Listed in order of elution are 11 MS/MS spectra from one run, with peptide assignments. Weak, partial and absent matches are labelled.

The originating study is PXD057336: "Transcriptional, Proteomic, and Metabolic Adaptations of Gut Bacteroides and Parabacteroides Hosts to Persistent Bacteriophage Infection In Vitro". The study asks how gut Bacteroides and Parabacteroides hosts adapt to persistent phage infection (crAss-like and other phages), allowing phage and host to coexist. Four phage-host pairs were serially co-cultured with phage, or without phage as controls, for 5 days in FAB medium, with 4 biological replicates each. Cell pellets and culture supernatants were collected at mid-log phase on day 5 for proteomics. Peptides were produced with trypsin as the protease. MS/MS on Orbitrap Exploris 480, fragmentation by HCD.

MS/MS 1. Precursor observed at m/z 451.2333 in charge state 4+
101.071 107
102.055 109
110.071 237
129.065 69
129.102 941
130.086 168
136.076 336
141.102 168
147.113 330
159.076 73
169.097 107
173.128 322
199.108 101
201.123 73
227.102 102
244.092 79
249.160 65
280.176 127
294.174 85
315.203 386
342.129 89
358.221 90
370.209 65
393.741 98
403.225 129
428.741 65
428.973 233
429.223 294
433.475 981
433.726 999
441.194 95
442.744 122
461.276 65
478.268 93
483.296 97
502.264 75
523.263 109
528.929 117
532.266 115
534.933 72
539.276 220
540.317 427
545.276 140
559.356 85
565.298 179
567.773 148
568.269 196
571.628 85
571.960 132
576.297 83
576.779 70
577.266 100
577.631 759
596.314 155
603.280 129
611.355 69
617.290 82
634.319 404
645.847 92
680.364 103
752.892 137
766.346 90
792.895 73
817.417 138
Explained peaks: no ion series assigned
Plausible peptides: not identified

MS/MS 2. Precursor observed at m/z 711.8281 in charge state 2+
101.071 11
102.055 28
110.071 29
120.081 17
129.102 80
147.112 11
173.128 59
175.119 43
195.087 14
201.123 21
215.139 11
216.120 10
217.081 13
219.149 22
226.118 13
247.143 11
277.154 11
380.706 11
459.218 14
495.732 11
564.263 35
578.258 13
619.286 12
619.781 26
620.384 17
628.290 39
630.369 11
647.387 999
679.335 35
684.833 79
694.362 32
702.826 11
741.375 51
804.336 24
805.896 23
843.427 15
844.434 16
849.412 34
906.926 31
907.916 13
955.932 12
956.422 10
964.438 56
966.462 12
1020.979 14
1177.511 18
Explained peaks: y1 +R at 175.119; b12 at 1177.511; parent-H2O^2+ at 702.826
Plausible peptides:
#1 SDGVLPGDADSYAR [long shot, 35%]

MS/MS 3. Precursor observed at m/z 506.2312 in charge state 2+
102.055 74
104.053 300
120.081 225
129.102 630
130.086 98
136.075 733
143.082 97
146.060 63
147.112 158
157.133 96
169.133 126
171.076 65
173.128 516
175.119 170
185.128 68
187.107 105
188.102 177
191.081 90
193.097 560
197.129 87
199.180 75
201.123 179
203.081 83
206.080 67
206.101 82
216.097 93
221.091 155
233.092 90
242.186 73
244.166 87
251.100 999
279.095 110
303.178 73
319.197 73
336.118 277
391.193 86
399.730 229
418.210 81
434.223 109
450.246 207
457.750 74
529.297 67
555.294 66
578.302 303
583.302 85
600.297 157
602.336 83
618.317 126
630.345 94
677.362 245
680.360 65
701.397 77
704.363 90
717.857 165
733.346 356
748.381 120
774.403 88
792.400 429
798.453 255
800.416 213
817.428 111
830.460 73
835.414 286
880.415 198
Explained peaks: y1 +R at 175.119; y3 +SE at 391.193; y5 +NL at 618.317; y6 +D at 733.346; y7 +F at 880.415; immonium E at 102.055; immonium M at 104.053; immonium F at 120.081
Plausible peptides:
#1 MFDNLSER [very likely, 85%]
Modified residues: none; Error: -1.3 ppm; Matched intensity: 13%; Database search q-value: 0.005

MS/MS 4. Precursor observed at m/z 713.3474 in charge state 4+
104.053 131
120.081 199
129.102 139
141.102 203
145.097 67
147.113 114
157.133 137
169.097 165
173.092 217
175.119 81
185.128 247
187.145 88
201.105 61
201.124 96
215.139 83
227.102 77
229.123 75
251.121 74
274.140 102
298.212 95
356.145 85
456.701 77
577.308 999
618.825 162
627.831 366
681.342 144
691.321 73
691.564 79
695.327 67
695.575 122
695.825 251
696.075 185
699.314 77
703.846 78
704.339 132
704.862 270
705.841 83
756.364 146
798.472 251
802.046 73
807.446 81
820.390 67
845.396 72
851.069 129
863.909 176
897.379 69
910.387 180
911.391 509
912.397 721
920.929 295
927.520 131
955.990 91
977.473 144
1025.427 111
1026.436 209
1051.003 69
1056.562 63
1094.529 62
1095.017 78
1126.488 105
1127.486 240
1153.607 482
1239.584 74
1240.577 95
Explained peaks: no ion series assigned
Plausible peptides: no peptide assigned
Part of the spectrum fits: TATPEEPDQVVIK, charge 2, m/z 713.87; its peaks: y1 at 147.113; b2 at 173.092; b3 at 274.140; y7 at 798.472; y8 at 927.520; y9 at 1056.562; y10 at 1153.607

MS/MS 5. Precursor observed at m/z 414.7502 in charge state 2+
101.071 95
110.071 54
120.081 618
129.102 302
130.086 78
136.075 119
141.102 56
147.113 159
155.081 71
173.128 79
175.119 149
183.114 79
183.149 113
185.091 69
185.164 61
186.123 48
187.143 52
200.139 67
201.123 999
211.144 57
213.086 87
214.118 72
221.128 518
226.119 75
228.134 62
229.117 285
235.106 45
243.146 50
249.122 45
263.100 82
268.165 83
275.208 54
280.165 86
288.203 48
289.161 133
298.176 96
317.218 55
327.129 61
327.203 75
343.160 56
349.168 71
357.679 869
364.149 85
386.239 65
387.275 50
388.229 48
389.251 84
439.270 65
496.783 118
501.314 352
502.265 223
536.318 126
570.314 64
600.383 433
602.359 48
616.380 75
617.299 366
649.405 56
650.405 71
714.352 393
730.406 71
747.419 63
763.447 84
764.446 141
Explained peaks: no ion series assigned
Plausible peptides: none found
Part of the spectrum fits: TFDLNLFNKK, charge 3, m/z 413.90; its peaks: y1 at 147.113; b2 at 249.122; y2 at 275.208; b3 at 364.149; y3 at 389.251; y4 at 536.318; y5 at 649.405; y6 at 763.447

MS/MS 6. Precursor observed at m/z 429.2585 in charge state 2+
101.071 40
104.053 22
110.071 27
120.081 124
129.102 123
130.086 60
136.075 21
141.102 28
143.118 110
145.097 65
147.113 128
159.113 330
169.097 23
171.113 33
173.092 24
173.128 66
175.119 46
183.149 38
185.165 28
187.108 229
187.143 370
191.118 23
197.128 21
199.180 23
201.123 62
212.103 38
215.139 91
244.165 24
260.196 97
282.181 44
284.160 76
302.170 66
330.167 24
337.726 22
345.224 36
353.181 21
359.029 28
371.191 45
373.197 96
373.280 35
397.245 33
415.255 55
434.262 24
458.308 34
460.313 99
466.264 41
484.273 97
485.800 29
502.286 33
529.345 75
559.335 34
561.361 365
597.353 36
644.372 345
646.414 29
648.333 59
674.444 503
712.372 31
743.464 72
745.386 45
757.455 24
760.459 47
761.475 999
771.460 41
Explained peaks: y1 +K at 147.113; y2 +L at 260.196; y3 +L at 373.280; y4^2+ +N at 244.165; b2 +LG at 171.113; b4 +AE at 371.191; y1-H2O at 129.102; y1-NH3 at 130.086; b4-H2O at 353.181; a2 at 143.118
Plausible peptides:
#1 LGAENLLK [long shot, 25%]
#2 IEQLINK [long shot, 15%]
#3 IEQILNK [long shot, 15%]
Further peaks fit a co-eluting peptide: TLDALGLR, charge 2, m/z 429.75; its peaks: y1 at 175.119; b2 at 215.139; b3 at 330.167; y3 at 345.224; y4 at 458.308; y5 at 529.345; y6 at 644.372; y7 at 757.455

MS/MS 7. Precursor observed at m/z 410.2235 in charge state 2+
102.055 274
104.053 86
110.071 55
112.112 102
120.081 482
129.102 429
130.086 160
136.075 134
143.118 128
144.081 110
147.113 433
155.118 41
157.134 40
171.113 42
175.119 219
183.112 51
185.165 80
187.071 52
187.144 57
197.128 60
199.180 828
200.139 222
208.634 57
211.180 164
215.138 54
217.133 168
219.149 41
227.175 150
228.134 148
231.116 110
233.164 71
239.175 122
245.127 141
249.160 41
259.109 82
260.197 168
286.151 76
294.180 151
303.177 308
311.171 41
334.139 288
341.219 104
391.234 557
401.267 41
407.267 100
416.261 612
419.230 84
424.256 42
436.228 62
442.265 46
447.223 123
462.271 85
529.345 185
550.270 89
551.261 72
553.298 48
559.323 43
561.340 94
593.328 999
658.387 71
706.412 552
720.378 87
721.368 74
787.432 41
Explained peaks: y1 +K at 147.113; y5 at 447.223; y1-H2O at 129.102; y1-NH3 at 130.086; immonium E at 102.055; immonium M at 104.053
Plausible peptides:
#1 KMLEGGGK [toss-up, 40%]
Further peaks fit a co-eluting peptide: NLLTEEILQR, charge 3, m/z 410.23; its peaks: y1 at 175.119; b2 at 228.134; y2 at 303.177; b3 at 341.219; y3 at 416.261; b4 at 442.265; y4 at 529.345; y5 at 658.387; y6 at 787.432

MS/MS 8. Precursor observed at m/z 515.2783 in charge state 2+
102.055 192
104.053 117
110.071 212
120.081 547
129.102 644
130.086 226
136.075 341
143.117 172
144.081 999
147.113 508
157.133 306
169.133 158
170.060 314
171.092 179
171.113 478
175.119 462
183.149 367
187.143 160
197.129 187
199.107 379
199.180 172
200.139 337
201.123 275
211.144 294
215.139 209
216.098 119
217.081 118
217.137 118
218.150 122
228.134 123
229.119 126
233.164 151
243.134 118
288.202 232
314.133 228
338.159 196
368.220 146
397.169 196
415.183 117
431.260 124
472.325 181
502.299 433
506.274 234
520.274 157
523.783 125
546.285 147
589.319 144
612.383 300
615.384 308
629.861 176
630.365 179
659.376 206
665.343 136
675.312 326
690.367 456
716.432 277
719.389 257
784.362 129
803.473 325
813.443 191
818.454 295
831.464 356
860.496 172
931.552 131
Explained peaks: no ion series assigned
Plausible peptides: none found

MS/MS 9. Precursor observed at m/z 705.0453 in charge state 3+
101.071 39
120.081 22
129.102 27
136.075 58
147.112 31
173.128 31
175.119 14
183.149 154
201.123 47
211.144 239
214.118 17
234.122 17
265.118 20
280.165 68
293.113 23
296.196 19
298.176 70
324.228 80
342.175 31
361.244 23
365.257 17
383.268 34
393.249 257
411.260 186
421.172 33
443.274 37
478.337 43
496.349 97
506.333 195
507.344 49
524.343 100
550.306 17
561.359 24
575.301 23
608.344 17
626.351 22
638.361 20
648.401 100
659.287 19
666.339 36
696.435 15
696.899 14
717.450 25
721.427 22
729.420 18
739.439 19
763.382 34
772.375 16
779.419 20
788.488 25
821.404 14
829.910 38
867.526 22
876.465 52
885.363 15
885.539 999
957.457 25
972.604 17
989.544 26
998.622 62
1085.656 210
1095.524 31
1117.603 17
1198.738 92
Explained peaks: no ion series assigned
Plausible peptides: unknown
Part of the spectrum fits: LPISIPAGVTVTLK, charge 2, m/z 704.94; its peaks: y1 at 147.112; b2 at 211.144; b3 at 324.228; y3 at 361.244; b4 at 411.260; b5 at 524.343; y5 at 561.359; y7 at 717.450; y8 at 788.488; y9 at 885.539; y10 at 998.622; y11 at 1085.656; y12 at 1198.738

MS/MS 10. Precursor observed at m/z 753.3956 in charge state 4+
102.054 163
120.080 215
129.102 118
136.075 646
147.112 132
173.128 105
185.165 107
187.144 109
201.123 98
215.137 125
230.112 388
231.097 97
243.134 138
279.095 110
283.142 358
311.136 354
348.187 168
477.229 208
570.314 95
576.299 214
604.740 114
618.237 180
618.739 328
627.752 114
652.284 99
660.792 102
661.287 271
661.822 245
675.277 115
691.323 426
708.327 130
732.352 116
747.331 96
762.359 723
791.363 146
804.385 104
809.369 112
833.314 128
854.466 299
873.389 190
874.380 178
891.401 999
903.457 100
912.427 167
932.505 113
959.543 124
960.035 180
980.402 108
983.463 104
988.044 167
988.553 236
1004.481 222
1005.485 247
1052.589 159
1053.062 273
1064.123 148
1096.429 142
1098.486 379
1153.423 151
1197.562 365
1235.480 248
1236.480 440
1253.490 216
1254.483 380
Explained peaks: no ion series assigned
Plausible peptides: no reliable match
Part of the spectrum fits: YDTMHGQFDGTIEADVENSK, charge 3, m/z 753.00; its peaks: y1 at 147.112; b2 at 279.095; y3 at 348.187; y4 at 477.229; y5 at 576.299; y6 at 691.323; y7 at 762.359; y8 at 891.401; b11 at 1253.490

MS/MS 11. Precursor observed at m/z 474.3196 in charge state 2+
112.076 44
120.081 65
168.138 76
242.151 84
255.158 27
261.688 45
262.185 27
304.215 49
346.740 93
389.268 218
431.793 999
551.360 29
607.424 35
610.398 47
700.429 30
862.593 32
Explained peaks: y4 at 551.360
Plausible peptides:
#1 LILGKYLK [toss-up, 45%]